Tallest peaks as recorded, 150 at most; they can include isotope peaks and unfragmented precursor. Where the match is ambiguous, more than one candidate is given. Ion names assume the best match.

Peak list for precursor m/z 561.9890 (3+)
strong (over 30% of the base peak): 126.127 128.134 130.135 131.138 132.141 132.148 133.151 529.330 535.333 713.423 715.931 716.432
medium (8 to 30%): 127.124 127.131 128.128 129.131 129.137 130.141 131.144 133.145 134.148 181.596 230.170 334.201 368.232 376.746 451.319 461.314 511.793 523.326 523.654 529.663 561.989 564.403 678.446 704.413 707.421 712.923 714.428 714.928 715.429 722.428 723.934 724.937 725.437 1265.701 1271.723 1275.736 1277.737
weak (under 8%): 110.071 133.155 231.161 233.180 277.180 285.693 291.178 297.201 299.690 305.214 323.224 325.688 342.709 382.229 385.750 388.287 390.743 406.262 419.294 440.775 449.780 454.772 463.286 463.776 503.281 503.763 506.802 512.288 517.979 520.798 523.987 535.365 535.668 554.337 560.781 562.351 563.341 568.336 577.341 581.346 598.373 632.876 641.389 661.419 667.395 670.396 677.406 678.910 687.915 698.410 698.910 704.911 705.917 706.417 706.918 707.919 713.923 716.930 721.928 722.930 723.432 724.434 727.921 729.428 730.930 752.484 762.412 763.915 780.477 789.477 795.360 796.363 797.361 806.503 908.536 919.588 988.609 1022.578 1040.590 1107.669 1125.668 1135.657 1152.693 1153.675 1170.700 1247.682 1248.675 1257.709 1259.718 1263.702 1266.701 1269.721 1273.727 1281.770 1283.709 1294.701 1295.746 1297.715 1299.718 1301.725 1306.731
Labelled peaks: 451.319 = y_1, 564.403 = y_2, 678.446 = y_3, 806.503 = y_4, 919.588 = y_5, 461.314 = b_1, 231.161 = b_1++, 598.373 = b_2, 299.690 = b_2++, 503.763 = b_5++, 661.419 = y_3-NH3, 789.477 = y_4-NH3, 988.609 = y_6-H3PO4, 1125.668 = y_7-H3PO4, 581.346 = b_2-NH3, 291.178 = b_2-NH3++, 667.395 = b_3-H3PO4, 334.201 = b_3-H3PO4++, 780.477 = b_4-H3PO4, 390.743 = b_4-H3PO4++, 908.536 = b_5-H3PO4, 454.772 = b_5-H3PO4++, 1022.578 = b_6-H3PO4, 511.793 = b_6-H3PO4++, 1135.657 = b_7-H3PO4, 568.336 = b_7-H3PO4++, 529.330 = prec-H3PO4+++, 561.989 = prec+++, 110.071 = imm(H), 305.214 = tag ion, 126.127 = reporter ion, 127.124 = reporter ion, 127.131 = reporter ion, 128.128 = reporter ion, 128.134 = reporter ion, 129.131 = reporter ion, 129.137 = reporter ion, 130.135 = reporter ion, 130.141 = reporter ion, 131.138 = reporter ion, 131.144 = reporter ion, 132.141 = reporter ion, 132.148 = reporter ion, 133.145 = reporter ion, 133.151 = reporter ion, 133.155 = reporter ion, 134.148 = reporter ion, 529.663 = prec-H3PO4+++ isotope
Call: (tmtpro)-RHS(ph)IQNIK(tmtpro)
Probability: 99%
Modifications: a TMTpro tag on the N-terminus, phosphorylation on S3 and a TMTpro tag on K8 | Elemental formula: C58[13C]14H125N18[15N]4O21P | Share of listed intensity explained: 50% | Bond coverage: 7 of 7 | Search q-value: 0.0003 | Protein match: FH1/FH2 domain-containing protein 3 (Fhod3, Q76LL6) | Measured neutral mass: 1682.945 Da | Residues the ladder does not order: none

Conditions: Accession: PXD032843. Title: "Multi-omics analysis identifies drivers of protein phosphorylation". Source species: Mus musculus. The study asks which genetic factors drive protein phosphorylation across genetically diverse mice. Heart, kidney and liver from one male and one female mouse of each of 58 Collaborative Cross strains were profiled for proteins, phosphopeptides and transcripts. Phosphorylation QTL were mapped and mediation analysis identified kinases and other regulators. Each run is a TMT multiplex of many mice. Enzymatic digestion was performed using trypsin. Fragmentation type: HCD.